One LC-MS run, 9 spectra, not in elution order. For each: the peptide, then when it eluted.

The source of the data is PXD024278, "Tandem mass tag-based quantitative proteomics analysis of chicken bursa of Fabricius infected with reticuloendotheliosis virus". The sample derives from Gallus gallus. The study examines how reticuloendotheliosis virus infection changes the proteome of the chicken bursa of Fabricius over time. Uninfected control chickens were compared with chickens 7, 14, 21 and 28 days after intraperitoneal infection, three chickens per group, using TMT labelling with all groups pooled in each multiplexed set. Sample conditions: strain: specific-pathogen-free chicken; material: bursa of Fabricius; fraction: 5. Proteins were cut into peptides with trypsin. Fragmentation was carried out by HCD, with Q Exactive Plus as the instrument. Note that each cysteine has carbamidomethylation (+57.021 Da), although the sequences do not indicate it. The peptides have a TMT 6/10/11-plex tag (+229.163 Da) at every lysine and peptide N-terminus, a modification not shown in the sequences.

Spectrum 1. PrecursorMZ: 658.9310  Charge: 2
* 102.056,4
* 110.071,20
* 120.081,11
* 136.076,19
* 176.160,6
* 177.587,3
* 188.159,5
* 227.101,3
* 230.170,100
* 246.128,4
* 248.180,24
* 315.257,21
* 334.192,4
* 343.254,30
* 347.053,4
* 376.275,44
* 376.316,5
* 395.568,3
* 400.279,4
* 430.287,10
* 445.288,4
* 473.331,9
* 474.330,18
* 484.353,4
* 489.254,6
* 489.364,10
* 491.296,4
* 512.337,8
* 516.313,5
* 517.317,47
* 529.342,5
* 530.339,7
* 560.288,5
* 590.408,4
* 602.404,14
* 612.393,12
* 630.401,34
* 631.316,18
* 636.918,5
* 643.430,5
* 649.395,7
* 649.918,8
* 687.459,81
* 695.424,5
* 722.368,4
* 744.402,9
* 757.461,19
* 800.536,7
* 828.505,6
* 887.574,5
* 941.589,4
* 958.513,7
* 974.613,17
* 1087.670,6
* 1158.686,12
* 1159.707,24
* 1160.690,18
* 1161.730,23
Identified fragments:
376.28,y1
489.36,y2
590.41,y3
687.46,y4
800.54,y5
887.57,y6
974.61,y7
343.25,b1
430.29,b2
517.32,b3
630.40,b4
828.51,b6
941.59,b7
612.39,b4-H2O
315.26,a1
602.40,a4
649.92,precursor-H2O 2+
230.17,tag ion
Peptide: ISSIPTIK
Estimated confidence: almost certain, 99%
Other contenders: none close
Recorded at 26.1 min

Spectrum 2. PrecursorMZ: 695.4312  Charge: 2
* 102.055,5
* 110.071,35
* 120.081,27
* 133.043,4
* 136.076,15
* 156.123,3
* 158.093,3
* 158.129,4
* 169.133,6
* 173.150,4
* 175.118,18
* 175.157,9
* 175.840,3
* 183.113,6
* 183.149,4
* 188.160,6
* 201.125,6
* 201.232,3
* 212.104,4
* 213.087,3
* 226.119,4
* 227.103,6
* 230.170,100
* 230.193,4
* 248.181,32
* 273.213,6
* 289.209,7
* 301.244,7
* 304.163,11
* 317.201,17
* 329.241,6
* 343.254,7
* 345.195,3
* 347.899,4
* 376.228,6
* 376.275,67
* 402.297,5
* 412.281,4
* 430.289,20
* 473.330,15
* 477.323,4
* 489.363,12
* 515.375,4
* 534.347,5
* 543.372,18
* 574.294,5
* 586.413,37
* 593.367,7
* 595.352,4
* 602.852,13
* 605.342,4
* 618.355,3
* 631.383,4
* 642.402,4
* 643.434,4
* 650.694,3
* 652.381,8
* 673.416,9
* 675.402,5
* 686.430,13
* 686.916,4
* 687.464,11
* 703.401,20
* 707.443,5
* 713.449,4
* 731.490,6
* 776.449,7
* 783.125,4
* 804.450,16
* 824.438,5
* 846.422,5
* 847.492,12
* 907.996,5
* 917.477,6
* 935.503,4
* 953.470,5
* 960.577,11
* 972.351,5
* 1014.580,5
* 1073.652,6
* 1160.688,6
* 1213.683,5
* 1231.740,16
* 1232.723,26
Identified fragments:
376.28,y1
489.36,y2
586.41,y3
687.46,y4
847.49,y5
960.58,y6
1073.65,y7
317.20,b1
430.29,b2
543.37,b3
703.40,b4
804.45,b5
1014.58,b7
412.28,b2-H2O
289.21,a1
402.30,a2
515.38,a3
686.43,precursor-H2O 2+
686.92,precursor-NH3 2+
133.04,immonium C(cam)
230.17,tag ion
Peptide: SLLCTPIK
Estimated confidence: almost certain, 99%
Other contenders: none close
Recorded at 26.1 min

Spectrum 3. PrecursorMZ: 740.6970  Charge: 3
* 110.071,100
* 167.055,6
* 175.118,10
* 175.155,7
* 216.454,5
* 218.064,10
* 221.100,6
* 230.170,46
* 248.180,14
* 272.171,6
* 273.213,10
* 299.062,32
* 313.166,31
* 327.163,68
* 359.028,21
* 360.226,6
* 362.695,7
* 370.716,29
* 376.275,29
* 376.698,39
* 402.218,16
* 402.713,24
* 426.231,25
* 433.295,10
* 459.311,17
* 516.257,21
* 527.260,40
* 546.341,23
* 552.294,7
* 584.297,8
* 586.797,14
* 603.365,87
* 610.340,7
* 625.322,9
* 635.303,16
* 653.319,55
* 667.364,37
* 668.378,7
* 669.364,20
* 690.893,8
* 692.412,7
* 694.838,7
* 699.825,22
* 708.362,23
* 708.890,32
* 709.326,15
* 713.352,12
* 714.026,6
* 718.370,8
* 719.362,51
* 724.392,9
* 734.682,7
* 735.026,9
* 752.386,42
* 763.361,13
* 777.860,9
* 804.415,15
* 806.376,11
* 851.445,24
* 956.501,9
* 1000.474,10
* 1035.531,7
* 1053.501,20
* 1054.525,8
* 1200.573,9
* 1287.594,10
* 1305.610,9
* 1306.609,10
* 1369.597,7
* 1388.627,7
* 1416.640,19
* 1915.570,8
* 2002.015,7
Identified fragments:
376.28,y1
610.34,y3
667.36,y4
804.42,y5
402.71,y5 2+
584.30,y8 2+
402.22,b2
516.26,b3
653.32,b4
327.16,b4 2+
752.39,b5
376.70,b5 2+
851.45,b6
426.23,b6 2+
1053.50,b8
527.26,b8 2+
1200.57,b9
1287.59,b10
1416.64,b11
459.31,y2-CH4SO
546.34,y3-CH4SO
603.37,y4-CH4SO
370.72,y5-CH4SO 2+
956.50,y7-CH4SO
635.30,b4-H2O
699.83,b11-H2O 2+
625.32,a4
724.39,a5
719.36,precursor-CH4SO 3+
734.68,precursor-H2O 3+
735.03,precursor-NH3 3+
110.07,immonium H
230.17,tag ion
Peptide: GDNHVVSDFSEHGSM(+15.99)K
Estimated confidence: almost certain, 99%
Other contenders: none close
Recorded at 13.2 min

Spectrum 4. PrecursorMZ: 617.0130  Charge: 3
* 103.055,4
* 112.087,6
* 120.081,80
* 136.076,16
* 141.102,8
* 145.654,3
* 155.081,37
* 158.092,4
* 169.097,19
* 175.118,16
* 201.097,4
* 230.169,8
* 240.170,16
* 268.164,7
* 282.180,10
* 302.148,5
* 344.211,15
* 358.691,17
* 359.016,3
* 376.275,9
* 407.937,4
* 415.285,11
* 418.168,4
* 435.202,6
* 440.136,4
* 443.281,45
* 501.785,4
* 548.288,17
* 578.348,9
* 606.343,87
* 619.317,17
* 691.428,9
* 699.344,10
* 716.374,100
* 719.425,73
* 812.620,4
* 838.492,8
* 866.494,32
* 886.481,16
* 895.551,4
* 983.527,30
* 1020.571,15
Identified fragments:
175.12,y1
435.20,y3
548.29,y4
619.32,y5
716.37,y6
358.69,y6 2+
886.48,y8
983.53,y9
344.21,b1
443.28,b2
606.34,b3
719.43,b4
866.49,b5
1020.57,b7
158.09,y1-NH3
418.17,y3-NH3
699.34,y6-NH3
415.29,a2
578.35,a3
691.43,a4
141.10,int(PA-CO)
155.08,int(PG)
169.10,int(PA)
268.16,int(PGI)
282.18,int(IPA)
302.15,int(FPG)
112.09,immonium R-NH3
120.08,immonium F
136.08,immonium Y
230.17,tag ion
Peptide: NVYIFPGIPALMER
Estimated confidence: almost certain, 99%
Other contenders: none close
Recorded at 35.8 min

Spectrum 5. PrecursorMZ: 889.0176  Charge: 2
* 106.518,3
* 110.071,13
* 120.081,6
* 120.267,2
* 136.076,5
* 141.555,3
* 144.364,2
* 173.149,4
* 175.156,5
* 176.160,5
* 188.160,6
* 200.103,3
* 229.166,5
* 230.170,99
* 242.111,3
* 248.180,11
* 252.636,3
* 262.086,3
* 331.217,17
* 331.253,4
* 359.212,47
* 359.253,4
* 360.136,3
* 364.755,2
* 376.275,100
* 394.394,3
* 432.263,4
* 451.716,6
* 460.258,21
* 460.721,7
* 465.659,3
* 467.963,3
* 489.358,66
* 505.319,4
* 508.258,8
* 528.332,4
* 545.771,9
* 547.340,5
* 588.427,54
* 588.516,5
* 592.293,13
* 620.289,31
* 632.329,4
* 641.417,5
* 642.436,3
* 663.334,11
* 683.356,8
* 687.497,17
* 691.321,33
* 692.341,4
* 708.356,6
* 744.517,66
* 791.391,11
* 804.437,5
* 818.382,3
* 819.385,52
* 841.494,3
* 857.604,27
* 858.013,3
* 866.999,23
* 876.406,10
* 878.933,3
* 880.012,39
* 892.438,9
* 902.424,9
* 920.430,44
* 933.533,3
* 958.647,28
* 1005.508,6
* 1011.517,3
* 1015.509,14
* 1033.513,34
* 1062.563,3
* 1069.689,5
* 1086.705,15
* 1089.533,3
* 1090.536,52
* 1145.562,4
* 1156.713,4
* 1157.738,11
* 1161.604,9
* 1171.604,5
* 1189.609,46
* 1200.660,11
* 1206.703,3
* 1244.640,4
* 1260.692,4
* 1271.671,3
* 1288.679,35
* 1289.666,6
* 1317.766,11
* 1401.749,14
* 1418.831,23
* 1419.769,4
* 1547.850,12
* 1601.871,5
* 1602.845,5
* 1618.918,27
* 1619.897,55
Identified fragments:
376.28,y1
489.36,y2
588.43,y3
687.50,y4
744.52,y5
857.60,y6
958.65,y7
1086.71,y8
1157.74,y9
1317.77,y10
1418.83,y11
359.21,b1
460.26,b2
620.29,b3
691.32,b4
819.39,b5
920.43,b6
1033.51,b7
1090.54,b8
1189.61,b9
1288.68,b10
1401.75,b11
1069.69,y8-NH3
902.42,b6-H2O
1015.51,b7-H2O
1171.60,b9-H2O
331.22,a1
432.26,a2
592.29,a3
663.33,a4
791.39,a5
892.44,a6
1161.60,a9
880.01,precursor-H2O 2+
200.10,int(AQ)
262.09,int(TC)
360.14,int(CAQ)
230.17,tag ion
Peptide: ETCAQTLGVVLK
Estimated confidence: almost certain, 99%
Other contenders: none close
Recorded at 26.3 min

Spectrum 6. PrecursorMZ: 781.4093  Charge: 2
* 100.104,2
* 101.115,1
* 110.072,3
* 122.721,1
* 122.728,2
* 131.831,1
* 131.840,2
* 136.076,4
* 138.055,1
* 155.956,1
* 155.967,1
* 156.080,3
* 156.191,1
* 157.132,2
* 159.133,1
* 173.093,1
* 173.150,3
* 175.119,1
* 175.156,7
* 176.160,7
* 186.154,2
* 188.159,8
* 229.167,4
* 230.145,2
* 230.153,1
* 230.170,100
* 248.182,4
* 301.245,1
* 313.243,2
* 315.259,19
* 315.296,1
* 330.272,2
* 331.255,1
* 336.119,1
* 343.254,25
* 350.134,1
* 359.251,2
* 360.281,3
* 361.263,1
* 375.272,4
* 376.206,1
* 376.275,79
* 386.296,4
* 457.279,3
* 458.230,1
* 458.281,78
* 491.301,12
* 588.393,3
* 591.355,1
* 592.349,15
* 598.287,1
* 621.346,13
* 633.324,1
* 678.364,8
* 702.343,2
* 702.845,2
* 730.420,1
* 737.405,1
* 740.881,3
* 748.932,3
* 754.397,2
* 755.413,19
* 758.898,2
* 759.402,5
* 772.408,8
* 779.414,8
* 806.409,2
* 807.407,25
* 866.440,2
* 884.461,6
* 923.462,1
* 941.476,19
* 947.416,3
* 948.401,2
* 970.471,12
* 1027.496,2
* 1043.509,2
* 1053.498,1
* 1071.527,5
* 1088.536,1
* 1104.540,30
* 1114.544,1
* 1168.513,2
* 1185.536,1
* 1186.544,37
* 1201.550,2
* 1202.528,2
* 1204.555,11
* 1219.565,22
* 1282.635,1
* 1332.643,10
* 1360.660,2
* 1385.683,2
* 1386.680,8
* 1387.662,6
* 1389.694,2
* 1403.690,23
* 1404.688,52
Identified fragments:
376.28,y1
491.30,y2
592.35,y3
755.41,y4
884.46,y5
941.48,y6
1104.54,y7
1219.57,y8
343.25,b1
458.28,b2
621.35,b3
678.36,b4
807.41,b5
970.47,b6
1071.53,b7
1186.54,b8
359.25,y1-NH3
737.41,y4-H2O
866.44,y5-H2O
923.46,y6-H2O
1201.55,y8-H2O
1053.50,b7-H2O
315.26,a1
779.41,a5
772.41,precursor-H2O 2+
336.12,int(DYG)
350.13,int(YGE)
136.08,immonium Y
230.17,tag ion
Peptide: LDYGEYTDK
Estimated confidence: almost certain, 99%
Other contenders: none close
Recorded at 20.8 min

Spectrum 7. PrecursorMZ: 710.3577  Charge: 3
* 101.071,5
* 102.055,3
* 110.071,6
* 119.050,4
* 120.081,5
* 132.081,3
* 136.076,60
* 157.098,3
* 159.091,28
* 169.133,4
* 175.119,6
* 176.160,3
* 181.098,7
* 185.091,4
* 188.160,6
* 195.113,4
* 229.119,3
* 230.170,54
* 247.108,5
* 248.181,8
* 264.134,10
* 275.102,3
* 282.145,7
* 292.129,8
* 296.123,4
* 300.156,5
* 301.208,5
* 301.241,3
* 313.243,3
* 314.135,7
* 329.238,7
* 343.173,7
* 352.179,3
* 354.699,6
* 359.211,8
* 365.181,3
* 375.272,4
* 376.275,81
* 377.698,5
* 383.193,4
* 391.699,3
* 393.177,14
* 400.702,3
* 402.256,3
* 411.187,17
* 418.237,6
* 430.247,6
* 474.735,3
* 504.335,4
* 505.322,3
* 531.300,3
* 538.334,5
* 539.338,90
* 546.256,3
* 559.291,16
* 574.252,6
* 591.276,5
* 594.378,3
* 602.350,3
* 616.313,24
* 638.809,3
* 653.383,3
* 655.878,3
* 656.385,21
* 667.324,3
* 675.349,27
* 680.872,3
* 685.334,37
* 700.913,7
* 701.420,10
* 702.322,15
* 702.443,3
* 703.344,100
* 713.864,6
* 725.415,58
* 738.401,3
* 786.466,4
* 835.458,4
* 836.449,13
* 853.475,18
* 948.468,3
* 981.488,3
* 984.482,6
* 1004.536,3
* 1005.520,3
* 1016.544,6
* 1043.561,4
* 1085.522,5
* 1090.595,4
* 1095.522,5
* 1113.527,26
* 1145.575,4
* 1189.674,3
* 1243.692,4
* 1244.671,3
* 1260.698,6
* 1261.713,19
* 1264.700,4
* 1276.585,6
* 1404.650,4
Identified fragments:
376.28,y1
539.34,y2
725.42,y3
853.48,y4
1016.54,y5
1145.58,y6
713.86,y9 2+
359.21,b1
430.25,b2
559.29,b3
616.31,b4
703.34,b5
984.48,b8
1113.53,b9
1276.59,b10
1404.65,b11
354.70,y3-NH3 2+
836.45,y4-NH3
685.33,b5-H2O
1095.52,b9-H2O
402.26,a2
531.30,a3
675.35,a5
1085.52,a9
157.10,int(SP-CO)
185.09,int(SP)
195.11,int(PP)
264.13,int(YQ-CO)
282.15,int(SPP)
292.13,int(YQ)
296.12,int(PSE-H2O)
314.14,int(PSE)
411.19,int(PPSE)
574.25,int(PPSEY)
101.07,immonium Q
102.06,immonium E
136.08,immonium Y
159.09,immonium W
230.17,tag ion
Peptide: EAEGSPPSEYQWYK
Estimated confidence: almost certain, 99%
Other contenders: none close
Recorded at 22.4 min

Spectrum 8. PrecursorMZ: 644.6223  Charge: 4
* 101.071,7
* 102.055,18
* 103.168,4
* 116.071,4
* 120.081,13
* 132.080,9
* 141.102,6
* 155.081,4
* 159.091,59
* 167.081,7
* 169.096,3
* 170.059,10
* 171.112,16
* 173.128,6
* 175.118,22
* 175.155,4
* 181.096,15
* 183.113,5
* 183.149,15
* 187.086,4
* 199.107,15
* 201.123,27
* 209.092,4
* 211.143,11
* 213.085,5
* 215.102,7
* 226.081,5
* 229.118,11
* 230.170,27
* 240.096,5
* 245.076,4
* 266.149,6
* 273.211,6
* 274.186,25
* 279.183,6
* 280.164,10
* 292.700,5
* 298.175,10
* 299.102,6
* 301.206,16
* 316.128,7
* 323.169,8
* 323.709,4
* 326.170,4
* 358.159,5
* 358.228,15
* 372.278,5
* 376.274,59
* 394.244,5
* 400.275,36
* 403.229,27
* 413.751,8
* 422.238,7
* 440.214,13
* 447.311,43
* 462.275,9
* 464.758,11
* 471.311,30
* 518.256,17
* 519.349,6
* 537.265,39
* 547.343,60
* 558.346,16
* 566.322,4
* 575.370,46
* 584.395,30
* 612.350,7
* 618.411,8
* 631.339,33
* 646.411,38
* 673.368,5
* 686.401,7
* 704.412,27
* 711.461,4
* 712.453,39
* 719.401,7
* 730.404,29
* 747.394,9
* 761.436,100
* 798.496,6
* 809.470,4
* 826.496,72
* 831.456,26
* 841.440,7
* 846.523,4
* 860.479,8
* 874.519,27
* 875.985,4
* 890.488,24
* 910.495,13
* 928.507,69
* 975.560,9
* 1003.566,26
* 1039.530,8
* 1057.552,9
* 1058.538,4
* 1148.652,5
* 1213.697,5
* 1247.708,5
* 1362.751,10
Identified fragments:
376.27,y1
447.31,y2
575.37,y3
704.41,y4
890.49,y5
1003.57,y6
358.23,b1
471.31,b2
584.40,b3
712.45,b4
826.50,b5
1148.65,b9
1362.75,b11
558.35,y3-NH3
686.40,y4-H2O
809.47,b5-NH3
798.50,a5
266.15,int(PPA)
323.17,int(PPAG)
326.17,int(DPI)
422.24,int(PPAGV)
440.21,int(PAGVD)
537.27,int(PPAGVD)
101.07,immonium Q
102.06,immonium E
159.09,immonium W
230.17,tag ion
Peptide: QLLQNPPAGVDPIIWEQAK
Estimated confidence: almost certain, 99%
Other contenders: none close
Recorded at 32.1 min

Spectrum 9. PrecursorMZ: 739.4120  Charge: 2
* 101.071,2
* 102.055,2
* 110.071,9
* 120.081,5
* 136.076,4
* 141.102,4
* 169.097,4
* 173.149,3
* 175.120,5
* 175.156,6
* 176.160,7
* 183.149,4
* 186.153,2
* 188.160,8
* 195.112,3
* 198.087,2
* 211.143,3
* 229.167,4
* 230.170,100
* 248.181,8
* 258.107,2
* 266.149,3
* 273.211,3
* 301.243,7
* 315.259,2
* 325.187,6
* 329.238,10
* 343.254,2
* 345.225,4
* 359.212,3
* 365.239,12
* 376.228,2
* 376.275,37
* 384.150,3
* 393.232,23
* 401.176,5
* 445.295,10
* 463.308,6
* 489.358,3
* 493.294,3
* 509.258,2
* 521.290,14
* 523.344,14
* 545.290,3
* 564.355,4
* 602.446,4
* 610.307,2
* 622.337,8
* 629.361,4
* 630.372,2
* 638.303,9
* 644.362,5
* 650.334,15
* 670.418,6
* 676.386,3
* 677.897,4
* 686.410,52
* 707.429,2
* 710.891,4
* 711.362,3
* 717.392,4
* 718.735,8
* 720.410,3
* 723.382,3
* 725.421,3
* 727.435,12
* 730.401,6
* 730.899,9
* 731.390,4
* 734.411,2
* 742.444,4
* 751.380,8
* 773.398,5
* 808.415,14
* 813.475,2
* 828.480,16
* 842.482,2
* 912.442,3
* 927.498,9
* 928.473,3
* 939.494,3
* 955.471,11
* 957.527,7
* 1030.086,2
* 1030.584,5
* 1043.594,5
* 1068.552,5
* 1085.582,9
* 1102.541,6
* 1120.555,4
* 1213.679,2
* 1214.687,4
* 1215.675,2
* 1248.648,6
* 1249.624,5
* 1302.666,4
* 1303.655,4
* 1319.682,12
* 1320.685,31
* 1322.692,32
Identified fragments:
376.28,y1
523.34,y2
670.42,y3
727.44,y4
828.48,y5
957.53,y6
1085.58,y7
393.23,b1
521.29,b2
650.33,b3
751.38,b4
955.47,b6
1102.54,b7
1068.55,y7-NH3
365.24,a1
493.29,a2
622.34,a3
723.38,a4
730.40,precursor-H2O 2+
730.90,precursor-NH3 2+
101.07,immonium Q
102.06,immonium E
120.08,immonium F
136.08,immonium Y
230.17,tag ion
Peptide: YQETGFFK
Estimated confidence: highly likely, 90%
Other contenders: none close
Recorded at 24.0 min